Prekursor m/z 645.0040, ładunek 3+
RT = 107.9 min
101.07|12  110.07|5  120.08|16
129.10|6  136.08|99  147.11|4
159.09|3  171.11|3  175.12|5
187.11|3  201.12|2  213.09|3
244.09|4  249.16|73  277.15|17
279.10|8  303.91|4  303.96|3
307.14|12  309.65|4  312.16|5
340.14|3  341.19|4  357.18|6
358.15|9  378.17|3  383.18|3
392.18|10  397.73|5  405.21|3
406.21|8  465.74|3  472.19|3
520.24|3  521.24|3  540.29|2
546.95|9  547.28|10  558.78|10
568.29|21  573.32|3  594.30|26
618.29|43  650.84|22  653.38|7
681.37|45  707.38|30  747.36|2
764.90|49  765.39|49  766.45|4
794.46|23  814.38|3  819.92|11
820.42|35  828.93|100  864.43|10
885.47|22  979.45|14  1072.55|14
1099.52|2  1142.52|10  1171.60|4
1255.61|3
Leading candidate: YLQDLLAWVEENQRR - 99%
Mods: none; Share of listed intensity explained: 57%; Bonds covered: 10 of 14; Species: Mus musculus; Measured neutral mass: 1931.990 Da; Order not fixed by the main ion series: V9-E11, N12-R14
Fragment ions: 101.07: immonium Q | 136.08: immonium Y | 159.09: immonium W | 175.12: y1 | 244.09: int QD | 249.16: a2 | 277.15: b2 | 357.18: int LQD | 405.21: b3 | 465.74: y7++ | 520.24: b4 | 558.78: y8++ | 573.32: y4 | 594.30: y9++ | 650.84: y10++ | 707.38: y11++ | 764.90: y12++ | 814.38: y6-NH3 | 819.92: y13-H2O++ | 820.42: y13-NH3++ | 828.93: y13++ | 885.47: y14++
Another precursor seems to contribute: HGYPLILYDVFPDVC[Carbamidomethyl]K [z=3] - 147.11: y1 | 307.14: y2 | 358.15: b3 | 406.21: y3 | 521.24: y4 | 568.29: b5 | 618.29: y5 | 681.37: b6 | 794.46: b7 | 864.43: y7 | 979.45: y8 | 1072.55: b9 | 1142.52: y9 | 1255.61: y10

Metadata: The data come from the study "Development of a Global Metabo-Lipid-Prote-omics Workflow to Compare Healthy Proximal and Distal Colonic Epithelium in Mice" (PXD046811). The origin of the sample is Mus musculus. Conditions of this sample: genotype: wild type; health: healthy. Proteins were subjected to digestion with trypsin. Instrument used: Q Exactive HF-X. Fragmentation used: HCD.